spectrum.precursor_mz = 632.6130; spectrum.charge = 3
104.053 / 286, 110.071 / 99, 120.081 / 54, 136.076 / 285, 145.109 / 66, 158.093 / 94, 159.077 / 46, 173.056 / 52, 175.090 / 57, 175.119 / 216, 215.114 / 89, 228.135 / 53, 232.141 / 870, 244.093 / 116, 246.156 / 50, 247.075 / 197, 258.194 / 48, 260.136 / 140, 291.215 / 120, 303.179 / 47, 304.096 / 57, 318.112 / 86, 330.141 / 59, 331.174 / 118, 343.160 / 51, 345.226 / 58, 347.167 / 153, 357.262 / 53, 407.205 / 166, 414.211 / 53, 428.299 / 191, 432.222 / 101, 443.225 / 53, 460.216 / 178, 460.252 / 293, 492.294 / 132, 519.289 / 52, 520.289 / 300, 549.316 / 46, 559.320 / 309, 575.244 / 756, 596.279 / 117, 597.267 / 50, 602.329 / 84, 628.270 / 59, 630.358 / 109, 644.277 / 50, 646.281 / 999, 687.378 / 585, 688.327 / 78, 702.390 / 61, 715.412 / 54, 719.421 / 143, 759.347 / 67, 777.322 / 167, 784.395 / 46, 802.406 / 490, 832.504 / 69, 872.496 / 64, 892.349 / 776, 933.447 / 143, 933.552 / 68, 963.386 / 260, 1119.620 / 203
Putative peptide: (+144.10)-DAEDAMDAMDGAVLDGR [0.99]
Molecular formula: C72[13C]3H122N21[15N]O31S2
Explained intensity: 73%
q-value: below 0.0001
Protein match: Serine/arginine-rich splicing factor 2 (Srsf2, Q62093)
Position in protein: 67-83
Observed mass: 1894.817 Da
Residues whose order the peaks leave open: none
Peaks accounted for:
175.119: y1
232.141: y2
347.167: y3
460.252: y4
559.320: y5
630.358: y6
687.378: y7
802.406: y8
933.447: y9
260.136: b1
331.174: b2
460.216: b3
575.244: b4
646.281: b5
777.322: b6
892.349: b7
963.386: b8
158.093: y1-NH3
215.114: y2-NH3
330.141: y3-NH3
443.225: y4-NH3
784.395: y8-H2O
628.270: b5-H2O
303.179: a2
432.222: a3
173.056: internal DG
228.135: internal GAV
244.093: internal DGA
247.075: internal MD
304.096: internal MDG
318.112: internal DAM
343.160: internal DGAV
104.053: immonium M
145.109: cleaved tag

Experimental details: Organism of origin: Mus musculus. For digestion, trypsin was used. Measured on Q Exactive.